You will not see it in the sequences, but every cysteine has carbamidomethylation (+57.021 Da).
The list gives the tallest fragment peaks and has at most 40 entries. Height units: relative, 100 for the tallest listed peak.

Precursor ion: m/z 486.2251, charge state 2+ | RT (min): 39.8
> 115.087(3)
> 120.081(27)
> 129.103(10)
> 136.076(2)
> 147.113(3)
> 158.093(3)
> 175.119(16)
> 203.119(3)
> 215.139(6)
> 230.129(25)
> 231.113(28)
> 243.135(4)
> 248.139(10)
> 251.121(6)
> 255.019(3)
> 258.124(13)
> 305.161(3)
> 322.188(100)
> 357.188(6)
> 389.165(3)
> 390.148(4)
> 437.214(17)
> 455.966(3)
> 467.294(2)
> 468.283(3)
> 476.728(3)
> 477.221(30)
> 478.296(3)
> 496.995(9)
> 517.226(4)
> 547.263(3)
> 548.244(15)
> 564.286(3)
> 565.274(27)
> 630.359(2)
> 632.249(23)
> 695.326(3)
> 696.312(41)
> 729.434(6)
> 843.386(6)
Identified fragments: 120.081 Imm-F; 158.093 y1-NH3; 175.119 y1; 248.139 a2; 258.124 b2-H2O; 305.161 y2-NH3; 322.188 y2; 389.165 b3-H2O; 390.148 b3-NH3; 437.214 y3; 477.221 prec-H2O++; 517.226 b4-H2O; 547.263 y4-H2O; 548.244 y4-NH3; 565.274 y4; 632.249 b5-H2O; 696.312 y5; 843.386 y6
Likeliest peptide: QFMQN[Deamidated]FR
Conf.: 99%
Modified residues: deamidation on N5
Calculated monoisotopic mass: 970.4331 Da
Mass error: +2.6 ppm
Explained intensity: 72%
Backbone bonds with an ion: 6 of 6
Order not shown by the fragments: none

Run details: The sample material stems from Homo sapiens. The proteins had been digested by trypsin. The method of fragmentation was HCD.